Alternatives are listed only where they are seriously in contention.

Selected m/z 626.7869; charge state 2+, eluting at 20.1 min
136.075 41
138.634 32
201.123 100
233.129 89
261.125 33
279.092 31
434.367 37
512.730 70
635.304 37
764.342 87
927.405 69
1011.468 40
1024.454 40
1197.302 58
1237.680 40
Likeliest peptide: DIPYEGTSNEK
Match probability: 0.90
Alternatives: none found
Mods: none; Elemental formula: C53H81N13O22; Theoretical neutral mass: 1251.5619 Da; Error: -2.1 ppm; Intensity explained: 71%; Bonds covered: 4 of 10
Fragment ions: 201.123 a2, 233.129 int. PY-CO, 764.342 y7, 512.730 y9 2+, 927.405 y8, 136.075 Y immonium, 1024.454 y9, 635.304 y6, 261.125 int. PY

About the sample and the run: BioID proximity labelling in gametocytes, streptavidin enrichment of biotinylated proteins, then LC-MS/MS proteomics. Sample details: organism: Plasmodium falciparum. Protease: trypsin. Fragmentation: HCD.